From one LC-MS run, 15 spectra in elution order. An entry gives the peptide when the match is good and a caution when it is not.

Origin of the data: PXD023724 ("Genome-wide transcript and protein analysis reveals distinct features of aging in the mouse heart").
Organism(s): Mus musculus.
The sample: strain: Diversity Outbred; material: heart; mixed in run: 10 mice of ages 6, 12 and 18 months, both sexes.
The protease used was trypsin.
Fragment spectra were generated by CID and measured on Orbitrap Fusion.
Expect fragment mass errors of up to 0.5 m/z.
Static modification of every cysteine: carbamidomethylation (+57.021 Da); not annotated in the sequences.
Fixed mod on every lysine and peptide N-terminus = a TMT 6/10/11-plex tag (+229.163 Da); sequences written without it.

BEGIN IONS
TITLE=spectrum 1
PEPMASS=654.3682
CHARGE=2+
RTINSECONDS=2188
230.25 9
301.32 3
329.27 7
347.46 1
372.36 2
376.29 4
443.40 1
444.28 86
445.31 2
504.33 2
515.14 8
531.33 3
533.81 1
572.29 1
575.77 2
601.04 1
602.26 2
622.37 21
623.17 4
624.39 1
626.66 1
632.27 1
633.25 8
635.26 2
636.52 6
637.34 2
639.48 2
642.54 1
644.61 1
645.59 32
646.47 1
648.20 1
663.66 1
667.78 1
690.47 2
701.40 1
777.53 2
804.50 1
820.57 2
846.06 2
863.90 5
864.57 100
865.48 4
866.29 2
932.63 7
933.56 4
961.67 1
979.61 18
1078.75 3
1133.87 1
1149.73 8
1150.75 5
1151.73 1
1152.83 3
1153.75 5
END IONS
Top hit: VN[Deamidated]SSWQK (prob. 99%)
Labelled peaks:
301.32	a1
329.27	b1
376.29	y1
444.28	b2
445.31	b2 M+1
531.33	b3
645.59	parent-H2O++
690.47	y3
864.57	y5
865.48	y5 M+1
932.63	b6
933.56	b6 M+1
979.61	y6

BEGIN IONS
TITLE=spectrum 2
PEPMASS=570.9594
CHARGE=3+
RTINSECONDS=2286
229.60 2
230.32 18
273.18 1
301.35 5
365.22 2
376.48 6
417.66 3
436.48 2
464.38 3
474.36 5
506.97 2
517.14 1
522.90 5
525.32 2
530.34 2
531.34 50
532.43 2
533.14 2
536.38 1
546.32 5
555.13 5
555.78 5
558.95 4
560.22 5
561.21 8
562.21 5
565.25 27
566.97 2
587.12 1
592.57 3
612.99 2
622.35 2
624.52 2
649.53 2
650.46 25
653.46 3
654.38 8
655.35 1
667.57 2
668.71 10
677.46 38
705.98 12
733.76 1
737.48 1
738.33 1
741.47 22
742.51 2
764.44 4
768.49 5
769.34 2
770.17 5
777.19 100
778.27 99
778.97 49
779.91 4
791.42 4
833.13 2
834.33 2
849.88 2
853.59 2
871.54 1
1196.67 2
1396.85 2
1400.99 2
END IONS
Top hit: AYGENIGYSEK plus a sodium ion in place of a proton (+21.982 Da), site not determined (prob. 90%)
Labelled peaks:
301.35	b1
376.48	y1
464.38	b2
474.36	y6++
531.34	y7++
565.25	parent-H2O+++
624.52	y9++
650.46	b4
668.71	b10++
705.98	y10++
764.44	b5

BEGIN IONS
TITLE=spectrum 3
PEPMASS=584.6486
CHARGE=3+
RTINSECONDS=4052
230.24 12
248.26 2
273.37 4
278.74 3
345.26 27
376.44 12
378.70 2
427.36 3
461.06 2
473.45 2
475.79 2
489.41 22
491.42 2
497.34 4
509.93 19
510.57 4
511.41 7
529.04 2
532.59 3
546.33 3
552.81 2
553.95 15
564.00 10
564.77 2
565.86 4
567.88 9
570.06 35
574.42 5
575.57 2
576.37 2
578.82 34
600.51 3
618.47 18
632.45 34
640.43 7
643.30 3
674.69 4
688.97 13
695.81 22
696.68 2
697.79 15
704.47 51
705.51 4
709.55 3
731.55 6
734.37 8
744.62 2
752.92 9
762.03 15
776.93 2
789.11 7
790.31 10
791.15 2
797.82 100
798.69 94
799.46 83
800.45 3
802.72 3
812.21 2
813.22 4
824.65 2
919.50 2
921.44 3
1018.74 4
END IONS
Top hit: no reliable match

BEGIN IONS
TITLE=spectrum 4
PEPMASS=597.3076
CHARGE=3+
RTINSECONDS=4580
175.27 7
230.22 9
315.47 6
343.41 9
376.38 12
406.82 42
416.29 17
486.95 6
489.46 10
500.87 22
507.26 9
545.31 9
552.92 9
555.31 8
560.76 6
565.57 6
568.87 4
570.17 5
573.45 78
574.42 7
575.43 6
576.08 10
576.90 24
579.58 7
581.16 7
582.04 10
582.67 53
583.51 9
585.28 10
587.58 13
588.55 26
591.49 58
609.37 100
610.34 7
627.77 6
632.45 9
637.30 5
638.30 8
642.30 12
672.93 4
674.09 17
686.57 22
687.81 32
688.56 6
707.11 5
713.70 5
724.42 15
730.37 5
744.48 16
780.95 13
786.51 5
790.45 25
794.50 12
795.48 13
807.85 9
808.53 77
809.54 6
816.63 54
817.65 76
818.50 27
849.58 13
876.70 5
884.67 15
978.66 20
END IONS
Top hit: ITEIYEGTSEIQR + a sodium ion in place of a proton (+21.982 Da) (site open) (prob. 90%)
Labelled peaks:
175.27	y1
343.41	b1
406.82	y7++
416.29	y3
552.92	y9++
568.87	b8++
573.45	b3
574.42	b3 M+1
591.49	parent-H2O+++
609.37	y10++
637.30	y5-NH3
674.09	y11++
686.57	b4
687.81	b10++
724.42	y12++
744.48	b11++
794.50	y7-H2O
795.48	y7-NH3
808.53	b12++
849.58	b5
978.66	b6

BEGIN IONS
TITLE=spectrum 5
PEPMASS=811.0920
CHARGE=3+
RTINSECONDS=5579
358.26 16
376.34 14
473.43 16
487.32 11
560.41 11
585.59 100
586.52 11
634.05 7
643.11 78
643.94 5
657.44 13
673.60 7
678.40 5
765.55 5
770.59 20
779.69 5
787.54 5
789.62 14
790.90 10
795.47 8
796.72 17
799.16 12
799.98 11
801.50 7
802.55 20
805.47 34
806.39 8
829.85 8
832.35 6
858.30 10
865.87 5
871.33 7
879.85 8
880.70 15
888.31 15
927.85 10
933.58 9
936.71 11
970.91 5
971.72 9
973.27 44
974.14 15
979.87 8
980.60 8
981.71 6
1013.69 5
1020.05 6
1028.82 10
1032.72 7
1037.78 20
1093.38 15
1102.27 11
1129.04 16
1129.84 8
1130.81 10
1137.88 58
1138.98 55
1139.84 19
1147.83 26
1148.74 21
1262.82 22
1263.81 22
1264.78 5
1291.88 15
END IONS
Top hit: no confident match

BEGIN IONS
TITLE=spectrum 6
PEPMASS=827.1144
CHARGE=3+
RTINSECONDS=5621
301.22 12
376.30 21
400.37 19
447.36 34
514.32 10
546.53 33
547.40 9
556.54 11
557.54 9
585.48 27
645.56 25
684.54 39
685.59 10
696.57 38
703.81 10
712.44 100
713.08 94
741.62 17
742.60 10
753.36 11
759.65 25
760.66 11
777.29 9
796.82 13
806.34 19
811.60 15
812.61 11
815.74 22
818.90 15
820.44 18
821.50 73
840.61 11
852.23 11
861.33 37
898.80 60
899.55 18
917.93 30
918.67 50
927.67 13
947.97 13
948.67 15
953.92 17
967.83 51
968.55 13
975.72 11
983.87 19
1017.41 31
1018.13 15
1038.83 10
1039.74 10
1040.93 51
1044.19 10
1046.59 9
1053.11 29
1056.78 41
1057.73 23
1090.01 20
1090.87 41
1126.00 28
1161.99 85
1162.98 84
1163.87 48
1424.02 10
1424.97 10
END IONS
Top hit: AVNAVGVSEPSEISENVVAK and a sodium ion in place of a proton (+21.982 Da), position not fixed by the fragments (prob. 90%)
Labelled peaks:
301.22	b1
376.30	y1
400.37	b2
447.36	y2
514.32	b3
546.53	y3
547.40	y3 M+1
585.48	b4
645.56	y4
684.54	b5
685.59	b5 M+1
696.57	b12++
712.44	y11++
741.62	b6 or y5-H2O
759.65	y5
760.66	y5 M+1
777.29	y12++
796.82	b14++
811.60	y13-H2O++
820.44	y13++
821.50	parent-H2O+++
840.61	b7
852.23	b15-H2O++
861.33	b15++
898.80	y15++
917.93	b16++
927.67	b8
947.97	y16++
967.83	b17++
975.72	y7
983.87	y17++
1017.41	b18++
1039.74	b9-NH3
1040.93	y18++
1056.78	b9
1057.73	b9 M+1
1424.02	y11
1424.97	y11 M+1

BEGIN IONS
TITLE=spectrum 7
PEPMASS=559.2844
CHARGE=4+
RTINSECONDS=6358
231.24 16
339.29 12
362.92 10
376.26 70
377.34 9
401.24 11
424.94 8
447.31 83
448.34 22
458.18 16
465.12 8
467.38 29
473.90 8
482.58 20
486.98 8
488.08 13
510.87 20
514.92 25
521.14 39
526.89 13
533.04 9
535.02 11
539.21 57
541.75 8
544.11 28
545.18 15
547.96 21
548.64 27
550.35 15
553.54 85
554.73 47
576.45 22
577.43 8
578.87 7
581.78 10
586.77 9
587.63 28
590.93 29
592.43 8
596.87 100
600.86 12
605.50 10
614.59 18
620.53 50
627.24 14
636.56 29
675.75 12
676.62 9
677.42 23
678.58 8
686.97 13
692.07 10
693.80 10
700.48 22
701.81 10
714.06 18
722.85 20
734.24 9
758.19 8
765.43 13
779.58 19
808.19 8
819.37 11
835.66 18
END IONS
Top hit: EVFTEQADLSGITEAK with a calcium ion in place of two protons (+37.947 Da); the site is not settled (prob. 90%)
Labelled peaks:
376.26	y1
377.34	y1 M+1
447.31	y2
448.34	y2 M+1
576.45	y3
577.43	y3 M+1
600.86	y9++
636.56	y10++
677.42	y4
678.58	y4 M+1
700.48	y11++
722.85	b11++
779.58	b12++

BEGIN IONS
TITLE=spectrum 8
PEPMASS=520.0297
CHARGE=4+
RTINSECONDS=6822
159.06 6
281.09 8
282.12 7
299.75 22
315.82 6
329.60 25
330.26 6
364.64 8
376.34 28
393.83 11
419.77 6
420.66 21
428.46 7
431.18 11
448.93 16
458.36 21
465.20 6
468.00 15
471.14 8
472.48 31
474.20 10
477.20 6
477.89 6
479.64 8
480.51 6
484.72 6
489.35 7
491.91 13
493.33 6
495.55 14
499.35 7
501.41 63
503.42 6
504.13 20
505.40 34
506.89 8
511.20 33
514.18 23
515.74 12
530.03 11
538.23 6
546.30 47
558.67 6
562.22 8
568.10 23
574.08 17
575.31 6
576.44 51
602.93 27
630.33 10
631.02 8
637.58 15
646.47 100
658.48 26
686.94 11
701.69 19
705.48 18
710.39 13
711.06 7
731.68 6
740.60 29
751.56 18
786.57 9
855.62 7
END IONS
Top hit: none found

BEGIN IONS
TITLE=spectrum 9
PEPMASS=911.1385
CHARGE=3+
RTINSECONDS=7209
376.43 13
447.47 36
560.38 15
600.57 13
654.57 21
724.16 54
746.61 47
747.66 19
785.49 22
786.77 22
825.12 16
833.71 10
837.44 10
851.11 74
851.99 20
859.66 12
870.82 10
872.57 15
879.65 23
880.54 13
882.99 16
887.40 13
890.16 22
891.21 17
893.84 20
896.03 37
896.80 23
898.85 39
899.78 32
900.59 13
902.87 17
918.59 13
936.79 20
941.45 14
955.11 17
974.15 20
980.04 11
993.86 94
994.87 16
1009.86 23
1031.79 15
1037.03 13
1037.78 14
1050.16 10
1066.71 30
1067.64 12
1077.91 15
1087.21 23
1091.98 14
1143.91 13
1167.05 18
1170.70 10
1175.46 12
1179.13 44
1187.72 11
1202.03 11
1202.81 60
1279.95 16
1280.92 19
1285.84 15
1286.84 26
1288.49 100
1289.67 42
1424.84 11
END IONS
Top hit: VAAENAIGQSDYTEIGDSVLAK with a sodium ion in place of a proton (+21.982 Da); the site is not settled (prob. 90%)
Labelled peaks:
376.43	y1
447.47	y2
560.38	y3
600.57	b4
654.57	b11++
746.61	y5
747.66	y5 M+1
785.49	b6
786.77	b13++
825.12	y13++
851.11	b14++
898.85	b7 or b15-H2O++
918.59	y7
974.15	y16++
993.86	b17++
1009.86	y17++
1031.79	y8
1037.03	b18++
1066.71	y18++
1167.05	y20++
1170.70	b10
1424.84	y11

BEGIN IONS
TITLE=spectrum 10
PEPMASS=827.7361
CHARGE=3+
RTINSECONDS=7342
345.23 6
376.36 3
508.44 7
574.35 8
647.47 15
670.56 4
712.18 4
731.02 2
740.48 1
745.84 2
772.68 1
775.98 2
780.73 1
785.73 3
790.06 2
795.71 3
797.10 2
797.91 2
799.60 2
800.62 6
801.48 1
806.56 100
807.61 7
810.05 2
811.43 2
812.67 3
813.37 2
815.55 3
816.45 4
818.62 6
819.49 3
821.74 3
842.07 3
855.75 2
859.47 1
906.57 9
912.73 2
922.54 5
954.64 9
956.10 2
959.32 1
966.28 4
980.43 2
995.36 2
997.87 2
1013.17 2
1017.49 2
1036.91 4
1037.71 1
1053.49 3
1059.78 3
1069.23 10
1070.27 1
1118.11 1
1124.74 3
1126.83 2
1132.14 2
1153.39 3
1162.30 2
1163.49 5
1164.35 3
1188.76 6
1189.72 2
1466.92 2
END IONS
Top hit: N[Deamidated]NDGRIDYDEFLEFM[Oxidation]K (prob. 90%); or NN[Deamidated]DGRIDYDEFLEFM[Oxidation]K (prob. 5%)
Labelled peaks, assuming the first:
345.23	b1
376.36	y1
508.44	b7++
574.35	b3
647.47	b9++
670.56	y3
712.18	b10++
785.73	b11++
842.07	b12++
906.57	b13++
954.64	y13++
1053.49	b15++
1059.78	y6
1069.23	y15++
1188.76	y7
1189.72	y7 M+1

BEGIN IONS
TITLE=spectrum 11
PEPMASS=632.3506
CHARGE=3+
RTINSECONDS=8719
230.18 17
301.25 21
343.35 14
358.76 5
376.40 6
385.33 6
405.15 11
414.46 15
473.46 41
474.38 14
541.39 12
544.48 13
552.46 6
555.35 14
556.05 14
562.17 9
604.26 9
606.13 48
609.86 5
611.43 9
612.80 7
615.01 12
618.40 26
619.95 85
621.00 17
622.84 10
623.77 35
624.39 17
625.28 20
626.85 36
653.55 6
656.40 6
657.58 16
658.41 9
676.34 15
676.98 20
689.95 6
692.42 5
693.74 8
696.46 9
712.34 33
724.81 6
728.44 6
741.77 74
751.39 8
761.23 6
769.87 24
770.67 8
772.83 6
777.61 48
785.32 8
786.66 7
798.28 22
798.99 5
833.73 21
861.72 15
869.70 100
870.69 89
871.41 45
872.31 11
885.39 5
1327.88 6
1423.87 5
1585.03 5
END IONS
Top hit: ALPFWNEEIAPK, carrying a sodium ion in place of a proton (+21.982 Da) at an undetermined site (prob. 90%)
Labelled peaks:
301.25	b1
376.40	y1
414.46	b2
473.46	y2
474.38	y2 M+1
544.48	y3
555.35	b7++
657.58	y4
676.34	b9++
712.34	b10++
741.77	y10++
786.66	y5
798.28	y11++

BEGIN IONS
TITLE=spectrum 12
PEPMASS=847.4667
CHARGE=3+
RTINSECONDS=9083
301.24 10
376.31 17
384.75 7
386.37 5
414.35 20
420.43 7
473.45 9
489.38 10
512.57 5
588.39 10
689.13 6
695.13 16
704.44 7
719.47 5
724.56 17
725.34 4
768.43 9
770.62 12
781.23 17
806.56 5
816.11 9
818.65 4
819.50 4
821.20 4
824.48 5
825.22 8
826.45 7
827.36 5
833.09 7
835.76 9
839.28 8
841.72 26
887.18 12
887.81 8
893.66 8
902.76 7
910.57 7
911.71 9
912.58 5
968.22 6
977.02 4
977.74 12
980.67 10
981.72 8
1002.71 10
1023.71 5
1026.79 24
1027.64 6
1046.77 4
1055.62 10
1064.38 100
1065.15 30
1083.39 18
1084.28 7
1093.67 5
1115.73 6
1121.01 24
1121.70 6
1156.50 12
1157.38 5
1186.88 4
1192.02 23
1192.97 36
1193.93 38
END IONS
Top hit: unassigned

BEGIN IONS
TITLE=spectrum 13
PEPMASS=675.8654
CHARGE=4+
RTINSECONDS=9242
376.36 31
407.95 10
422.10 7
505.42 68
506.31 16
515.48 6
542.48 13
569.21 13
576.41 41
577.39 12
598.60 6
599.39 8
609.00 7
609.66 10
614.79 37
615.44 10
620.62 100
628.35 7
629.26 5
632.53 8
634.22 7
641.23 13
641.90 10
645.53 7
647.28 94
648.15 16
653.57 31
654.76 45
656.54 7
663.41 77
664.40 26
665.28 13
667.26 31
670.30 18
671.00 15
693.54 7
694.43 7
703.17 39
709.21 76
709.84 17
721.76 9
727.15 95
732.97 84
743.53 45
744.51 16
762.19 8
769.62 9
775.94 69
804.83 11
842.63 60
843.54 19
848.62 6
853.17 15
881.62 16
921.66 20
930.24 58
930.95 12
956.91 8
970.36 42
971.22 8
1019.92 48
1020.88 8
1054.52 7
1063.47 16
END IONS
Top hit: VSVLDVPGPPGPIEISNVSAEK + a calcium ion in place of two protons (+37.947 Da) (site open) (prob. 90%)
Labelled peaks:
376.36	y1
505.42	y2
506.31	y2 M+1
515.48	b3
576.41	y3
577.39	y3 M+1
615.44	b11-H2O++
628.35	b4
645.53	y4-H2O
663.41	y4
664.40	y4 M+1
743.53	b5
804.83	y13++
842.63	b6
843.54	b6 M+1
853.17	y14++
881.62	y15++
930.24	y16++
970.36	b17++
1019.92	b18++
1063.47	b19++

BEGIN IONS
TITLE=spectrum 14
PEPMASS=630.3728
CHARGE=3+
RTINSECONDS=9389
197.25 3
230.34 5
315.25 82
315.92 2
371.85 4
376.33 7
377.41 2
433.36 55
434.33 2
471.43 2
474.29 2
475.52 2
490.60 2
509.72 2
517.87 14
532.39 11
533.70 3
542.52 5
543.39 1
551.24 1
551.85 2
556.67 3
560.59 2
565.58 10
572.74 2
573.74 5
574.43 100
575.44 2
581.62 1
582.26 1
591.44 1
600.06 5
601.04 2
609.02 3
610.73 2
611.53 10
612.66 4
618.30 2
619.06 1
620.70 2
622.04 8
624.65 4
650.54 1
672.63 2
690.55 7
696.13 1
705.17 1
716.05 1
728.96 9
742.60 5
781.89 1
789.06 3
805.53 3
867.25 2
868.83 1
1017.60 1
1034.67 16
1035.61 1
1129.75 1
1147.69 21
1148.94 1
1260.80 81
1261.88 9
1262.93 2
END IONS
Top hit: IFTVDNN[Deamidated]LLPVGK (prob. 60%); or IFTVDN[Deamidated]NLLPVGK (prob. 35%)
Labelled peaks, assuming the first:
315.25	a1 or y4++
371.85	y5++
376.33	y1
377.41	y1 M+1
433.36	y2
434.33	y2 M+1
517.87	b7++
532.39	y3
565.58	b8-H2O++
574.43	b8++
611.53	y4-H2O
612.66	y4-H2O M+1
622.04	b9-H2O++
624.65	parent-H2O+++
672.63	b4-H2O
690.55	b4
728.96	b11++
742.60	y5
805.53	b5
1034.67	b7
1035.61	b7 M+1
1147.69	b8
1260.80	b9
1261.88	b9 M+1

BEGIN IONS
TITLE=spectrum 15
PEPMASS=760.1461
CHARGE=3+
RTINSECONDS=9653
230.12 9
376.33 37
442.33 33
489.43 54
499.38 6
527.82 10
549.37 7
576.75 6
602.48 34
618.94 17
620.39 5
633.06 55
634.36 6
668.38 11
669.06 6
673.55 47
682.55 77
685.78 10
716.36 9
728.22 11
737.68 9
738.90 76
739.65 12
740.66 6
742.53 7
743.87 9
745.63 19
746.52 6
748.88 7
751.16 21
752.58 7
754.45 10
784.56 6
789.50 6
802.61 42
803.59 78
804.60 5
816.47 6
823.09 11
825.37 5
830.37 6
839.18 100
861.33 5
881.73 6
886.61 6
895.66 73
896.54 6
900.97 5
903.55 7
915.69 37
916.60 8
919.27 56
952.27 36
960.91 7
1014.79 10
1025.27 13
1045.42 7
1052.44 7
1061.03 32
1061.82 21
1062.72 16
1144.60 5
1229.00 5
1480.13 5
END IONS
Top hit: PDKPTGPIVIEALLK (prob. 99%)
Labelled peaks:
376.33	y1
442.33	b2
489.43	y2
527.82	b6++
602.48	y3
633.06	b8++
673.55	y4
682.55	b9++
738.90	b10++
754.45	parent-H2O+++
784.56	y5-H2O
802.61	y5
803.59	b11++
839.18	b12++
886.61	b13-H2O++
895.66	b13++
915.69	y6
916.60	y6 M+1
919.27	y13++
952.27	b14++
1014.79	y7
1480.13	y12